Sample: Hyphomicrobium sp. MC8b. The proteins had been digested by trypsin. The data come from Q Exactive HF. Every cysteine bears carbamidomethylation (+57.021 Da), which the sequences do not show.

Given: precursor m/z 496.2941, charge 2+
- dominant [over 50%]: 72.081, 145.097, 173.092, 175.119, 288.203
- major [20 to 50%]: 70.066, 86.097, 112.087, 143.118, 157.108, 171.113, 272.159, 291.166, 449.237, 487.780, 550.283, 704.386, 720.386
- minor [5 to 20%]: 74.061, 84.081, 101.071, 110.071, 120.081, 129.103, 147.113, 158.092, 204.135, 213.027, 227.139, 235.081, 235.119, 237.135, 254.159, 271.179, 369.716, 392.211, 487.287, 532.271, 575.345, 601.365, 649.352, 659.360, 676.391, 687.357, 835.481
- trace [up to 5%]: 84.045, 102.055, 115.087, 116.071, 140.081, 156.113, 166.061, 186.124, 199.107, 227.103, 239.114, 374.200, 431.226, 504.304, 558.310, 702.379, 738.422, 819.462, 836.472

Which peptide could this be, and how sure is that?
RPHIAELR, 99%

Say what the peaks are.
70.066: immonium P, 84.045: immonium E-H2O, 86.097: immonium L/I, 102.055: immonium E, 110.071: immonium H, 112.087: immonium R-NH3, 157.108: y1-H2O, 158.092: y1-NH3, 175.119: y1, 237.135: b2-NH3, 254.159: b2, 271.179: y2-NH3, 288.203: y2, 369.716: y6++, 374.200: b3-NH3, 487.287: precursor-H2O++, 487.780: precursor-NH3++, 504.304: b4, 558.310: b5-NH3, 575.345: b5, 601.365: y5, 676.391: a6, 687.357: b6-NH3, 704.386: b6, 738.422: y6, 835.481: y7

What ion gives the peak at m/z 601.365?
The peak at m/z 601.365 is the ion y5, which here means the last 5 residues (IAELR), charge 1+.